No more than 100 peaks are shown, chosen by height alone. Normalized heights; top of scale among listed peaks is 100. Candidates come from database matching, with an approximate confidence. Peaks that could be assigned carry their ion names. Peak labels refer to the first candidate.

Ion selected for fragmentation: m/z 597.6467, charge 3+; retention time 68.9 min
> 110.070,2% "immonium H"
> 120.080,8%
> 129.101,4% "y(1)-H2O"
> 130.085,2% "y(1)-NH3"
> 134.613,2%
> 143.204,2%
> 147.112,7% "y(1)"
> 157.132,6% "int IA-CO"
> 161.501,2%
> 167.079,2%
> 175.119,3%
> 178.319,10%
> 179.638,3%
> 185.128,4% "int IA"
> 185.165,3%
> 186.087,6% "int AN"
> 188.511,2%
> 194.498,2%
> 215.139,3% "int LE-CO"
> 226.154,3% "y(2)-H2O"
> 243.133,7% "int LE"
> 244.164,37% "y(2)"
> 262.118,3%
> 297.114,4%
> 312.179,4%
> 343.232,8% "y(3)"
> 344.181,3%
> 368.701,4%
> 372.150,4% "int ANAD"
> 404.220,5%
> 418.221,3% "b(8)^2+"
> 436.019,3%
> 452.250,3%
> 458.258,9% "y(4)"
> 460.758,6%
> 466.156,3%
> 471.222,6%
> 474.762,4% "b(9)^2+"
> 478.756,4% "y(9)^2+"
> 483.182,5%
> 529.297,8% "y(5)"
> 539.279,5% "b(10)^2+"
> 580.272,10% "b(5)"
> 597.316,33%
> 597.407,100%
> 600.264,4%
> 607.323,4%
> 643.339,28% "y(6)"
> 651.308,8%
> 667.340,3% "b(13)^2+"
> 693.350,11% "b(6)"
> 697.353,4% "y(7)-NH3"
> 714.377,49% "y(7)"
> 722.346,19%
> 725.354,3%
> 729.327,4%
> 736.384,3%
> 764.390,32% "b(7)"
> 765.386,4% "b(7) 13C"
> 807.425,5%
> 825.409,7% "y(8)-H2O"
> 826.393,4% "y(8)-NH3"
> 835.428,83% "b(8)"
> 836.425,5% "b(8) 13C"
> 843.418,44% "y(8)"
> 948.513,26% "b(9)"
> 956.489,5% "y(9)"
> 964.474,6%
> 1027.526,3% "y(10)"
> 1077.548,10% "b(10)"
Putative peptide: LDVHDIAALEANADVPK (prob. 99%)
Modified residues: none
Molecular formula: C78H127N21O27
Precursor mass error: -1.5 ppm
Bond coverage: 12 of 16
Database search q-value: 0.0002
Residues the ladder does not order: L1-D5

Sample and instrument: Species listed for the study: Yarrowia lipolytica and Rhodotorula toruloides. The protease used was trypsin. Fragment ions were generated by HCD.